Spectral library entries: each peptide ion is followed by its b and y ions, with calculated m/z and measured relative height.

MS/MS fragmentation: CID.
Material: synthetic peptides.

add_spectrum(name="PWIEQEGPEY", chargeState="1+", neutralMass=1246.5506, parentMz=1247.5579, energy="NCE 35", ms2=[(783.367,100,"b6"),(1066.484,95,"b9"),(840.389,47,"b7"),(654.325,38,"b5"),(526.266,26,"b4"),(722.299,25,"y6"),(964.426,15,"y8"),(851.342,12,"y7"),(397.223,10,"b3"),(594.241,7,"y5"),(408.177,6,"y3"),(465.198,6,"y4"),(937.441,6,"b8"),(1150.505,5,"y9")])

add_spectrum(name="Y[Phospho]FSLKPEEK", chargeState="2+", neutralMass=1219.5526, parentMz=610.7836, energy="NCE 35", ms2=[(502.251,100,"y4"),(830.462,64,"y7"),(630.346,56,"y5"),(945.412,56,"b7"),(391.105,40,"b2"),(478.137,34,"b3"),(415.735,25,"y7^2"),(276.155,24,"y2"),(743.430,19,"y6"),(1074.454,17,"b8"),(489.269,11,"y8^2"),(591.221,10,"b4"),(719.316,4,"b5"),(405.198,2,"y3"),(537.731,1,"b8^2"),(816.369,1,"b6")])

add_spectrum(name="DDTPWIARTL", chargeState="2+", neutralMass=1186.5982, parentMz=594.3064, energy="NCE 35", ms2=[(429.162,100,"b4"),(460.288,59,"y4"),(856.504,59,"y7"),(728.325,34,"b6"),(389.251,26,"y3"),(479.279,26,"y8^2"),(573.372,24,"y5"),(955.463,21,"b8"),(332.109,18,"b3"),(799.362,15,"b7"),(528.759,14,"b9^2"),(233.150,9,"y2"),(615.241,9,"b5"),(759.451,9,"y6"),(536.793,8,"y9^2"),(1056.511,6,"b9"),(428.756,5,"y7^2"),(231.061,4,"b2"),(478.235,4,"b8^2"),(957.552,4,"y8"),(287.190,1,"y5^2")])

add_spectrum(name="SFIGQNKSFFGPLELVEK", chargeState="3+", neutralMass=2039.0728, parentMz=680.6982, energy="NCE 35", ms2=[(846.951,100,"y15^2"),(903.493,57,"y16^2"),(884.509,49,"y8"),(827.487,40,"y7"),(414.247,25,"y7^2"),(516.292,24,"y9^2"),(1031.577,21,"y9"),(442.758,17,"y8^2"),(607.304,17,"b11^2"),(617.350,16,"y5"),(655.830,14,"b12^2"),(235.108,13,"b2"),(533.272,13,"b5"),(633.342,12,"y11^2"),(818.441,12,"y14^2"),(862.442,12,"b8"),(578.793,11,"b10^2"),(589.826,11,"y10^2"),(754.411,11,"y13^2"),(775.410,11,"b7"),(1009.510,10,"b9"),(348.192,9,"b3"),(488.308,9,"y4"),(647.315,8,"b6"),(776.893,8,"b14^2"),(1213.600,7,"b11"),(405.213,6,"b4"),(505.259,6,"b9^2"),(947.491,6,"b17^2"),(1156.579,6,"b10"),(712.372,5,"b13^2"),(730.435,5,"y6"),(375.224,4,"y3"),(833.435,3,"b15^2"),(977.028,3,"y17^2"),(276.155,2,"y2"),(431.725,2,"b8^2"),(697.390,2,"y12^2"),(1178.646,2,"y10"),(244.658,1,"y4^2"),(365.721,1,"y6^2"),(388.208,1,"b7^2")])